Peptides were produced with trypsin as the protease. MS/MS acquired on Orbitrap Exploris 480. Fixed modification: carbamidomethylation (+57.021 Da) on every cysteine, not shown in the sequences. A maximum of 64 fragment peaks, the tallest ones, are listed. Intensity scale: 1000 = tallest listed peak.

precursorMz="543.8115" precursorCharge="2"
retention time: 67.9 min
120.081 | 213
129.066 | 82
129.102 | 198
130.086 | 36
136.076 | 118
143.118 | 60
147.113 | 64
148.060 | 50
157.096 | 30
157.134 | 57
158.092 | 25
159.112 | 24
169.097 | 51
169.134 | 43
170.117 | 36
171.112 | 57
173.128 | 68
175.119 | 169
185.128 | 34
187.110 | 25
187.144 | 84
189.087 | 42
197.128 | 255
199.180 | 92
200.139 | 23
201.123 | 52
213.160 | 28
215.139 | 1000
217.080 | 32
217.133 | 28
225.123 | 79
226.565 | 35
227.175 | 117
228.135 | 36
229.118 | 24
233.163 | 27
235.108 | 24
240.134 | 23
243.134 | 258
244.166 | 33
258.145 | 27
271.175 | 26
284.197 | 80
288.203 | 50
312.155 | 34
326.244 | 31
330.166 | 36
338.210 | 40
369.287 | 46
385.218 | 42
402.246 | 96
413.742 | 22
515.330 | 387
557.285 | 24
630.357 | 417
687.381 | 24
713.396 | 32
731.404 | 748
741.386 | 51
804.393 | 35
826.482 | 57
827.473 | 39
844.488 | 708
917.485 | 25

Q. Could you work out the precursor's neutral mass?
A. 1085.608 Da, i.e. (m/z − 1.00728) × 2.

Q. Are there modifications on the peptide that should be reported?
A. None to report.

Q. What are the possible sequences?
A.
1. EILTDLNLR (0.99)

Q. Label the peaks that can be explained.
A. 175.119 = y1, 288.203 = y2, 402.246 = y3, 515.330 = y4, 630.357 = y5, 731.404 = y6, 844.488 = y7, 243.134 = b2, 158.092 = y1-NH3, 271.175 = y2-NH3, 385.218 = y3-NH3, 713.396 = y6-H2O, 826.482 = y7-H2O, 413.742 = y7-H2O²⁺, 225.123 = b2-H2O, 338.210 = b3-H2O, 215.139 = a2, 189.087 = internal TD-CO, 199.180 = internal IL-CO, 200.139 = internal LN-CO, 201.123 = internal DL-CO, 217.080 = internal TD, 227.175 = internal IL, 228.135 = internal LN, 229.118 = internal DL, 312.155 = internal LTD-H2O, 330.166 = internal LTD

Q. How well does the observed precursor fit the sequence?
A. We calculate m/z 543.8113, so the error is +0.3 ppm.

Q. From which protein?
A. ABC-type multidrug transport system, ATPase and permease component (Ferpe_1073, H9UCD6), residues 344 to 352.

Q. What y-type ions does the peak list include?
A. y1, y2, y3, y4, y5, y6 and y7.

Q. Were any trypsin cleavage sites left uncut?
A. No site was missed.